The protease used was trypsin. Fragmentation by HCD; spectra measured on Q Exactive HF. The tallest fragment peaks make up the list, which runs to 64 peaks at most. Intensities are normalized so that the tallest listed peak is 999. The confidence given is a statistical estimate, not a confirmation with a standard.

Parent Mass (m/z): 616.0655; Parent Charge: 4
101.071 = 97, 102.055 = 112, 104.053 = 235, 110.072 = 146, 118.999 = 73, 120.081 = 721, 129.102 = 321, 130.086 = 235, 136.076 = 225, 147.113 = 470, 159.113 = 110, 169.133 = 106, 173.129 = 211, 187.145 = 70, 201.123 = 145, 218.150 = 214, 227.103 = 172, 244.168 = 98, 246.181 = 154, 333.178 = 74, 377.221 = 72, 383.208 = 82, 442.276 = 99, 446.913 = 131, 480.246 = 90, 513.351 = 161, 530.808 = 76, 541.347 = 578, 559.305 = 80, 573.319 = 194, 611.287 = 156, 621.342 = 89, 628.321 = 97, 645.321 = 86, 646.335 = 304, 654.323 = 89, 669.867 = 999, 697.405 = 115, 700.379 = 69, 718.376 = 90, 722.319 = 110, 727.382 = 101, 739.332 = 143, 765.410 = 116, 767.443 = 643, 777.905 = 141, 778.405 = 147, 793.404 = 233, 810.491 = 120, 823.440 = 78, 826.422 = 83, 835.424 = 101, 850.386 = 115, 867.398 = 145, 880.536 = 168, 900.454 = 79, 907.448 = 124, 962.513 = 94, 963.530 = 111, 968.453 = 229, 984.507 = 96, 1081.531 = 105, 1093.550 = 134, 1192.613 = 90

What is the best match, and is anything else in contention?
LMRSASFNTDPYVREFGIMVK, confident

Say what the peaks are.
  102.055 Imm-E
  104.053 Imm-M
  120.081 Imm-F
  129.102 y1-18
  130.086 y1-17
  136.076 Imm-Y
  147.113 y1
  201.123 b3(2+)
  246.181 y2
  377.221 y3
  446.913 y11(3+)
  530.808 y9-18(2+)
  559.305 b5
  621.342 y10(2+)
  628.321 b6-18
  646.335 b6
  669.867 y11(2+)
  718.376 y12-18(2+)
  727.382 y12(2+)
  765.410 a7
  777.905 y13(2+)
  778.405 y13(2+)+i
  793.404 b7
  823.440 y7
  826.422 y14-17(2+)
  907.448 b8
  962.513 y8-17